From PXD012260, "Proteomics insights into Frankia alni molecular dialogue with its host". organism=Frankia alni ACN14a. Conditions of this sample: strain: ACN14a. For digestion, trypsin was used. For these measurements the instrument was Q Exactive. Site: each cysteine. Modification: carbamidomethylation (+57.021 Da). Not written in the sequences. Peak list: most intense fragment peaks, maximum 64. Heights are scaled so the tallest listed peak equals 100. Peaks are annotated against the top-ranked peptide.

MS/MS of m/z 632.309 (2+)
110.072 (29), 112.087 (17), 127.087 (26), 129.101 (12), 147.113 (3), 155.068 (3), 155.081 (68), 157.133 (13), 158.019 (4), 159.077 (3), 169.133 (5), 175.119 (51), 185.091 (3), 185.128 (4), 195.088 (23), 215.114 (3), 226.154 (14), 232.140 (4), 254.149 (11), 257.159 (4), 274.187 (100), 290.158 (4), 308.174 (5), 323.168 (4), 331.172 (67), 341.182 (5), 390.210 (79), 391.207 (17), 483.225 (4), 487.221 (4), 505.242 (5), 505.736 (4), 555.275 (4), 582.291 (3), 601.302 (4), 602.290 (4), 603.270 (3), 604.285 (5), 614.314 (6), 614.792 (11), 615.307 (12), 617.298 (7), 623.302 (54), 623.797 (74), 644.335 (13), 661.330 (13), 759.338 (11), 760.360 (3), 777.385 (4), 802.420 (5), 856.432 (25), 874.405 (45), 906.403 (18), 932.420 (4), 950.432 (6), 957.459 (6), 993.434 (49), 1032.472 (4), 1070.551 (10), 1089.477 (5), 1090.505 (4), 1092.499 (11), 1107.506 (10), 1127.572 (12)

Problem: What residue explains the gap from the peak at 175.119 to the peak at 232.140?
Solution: Peak-to-peak difference 57.021; matches glycine (G), residue mass 57.021.

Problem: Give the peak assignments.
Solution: 112.087 [imm. R-NH3] | 127.087 [a2] | 155.081 [b2] | 159.077 [AS internal] | 175.119 [y1] | 215.114 [y2-NH3] | 226.154 [a3] | 232.140 [y2] | 254.149 [b3] | 323.168 [b4-H2O] | 331.172 [y6++] | 341.182 [b4] | 390.210 [y4] | 487.221 [y5-H2O] | 505.736 [y9++] | 555.275 [y10++] | 623.302 [prec-H2O++] | 623.797 [prec-NH3++] | 759.338 [y7-NH3] | 874.405 [b8] | 906.403 [y8-NH3] | 993.434 [y9-NH3] | 1032.472 [b10] | 1092.499 [y10-NH3]

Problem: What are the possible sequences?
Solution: GPVSFDRDASGR
How sure: near certain, 99%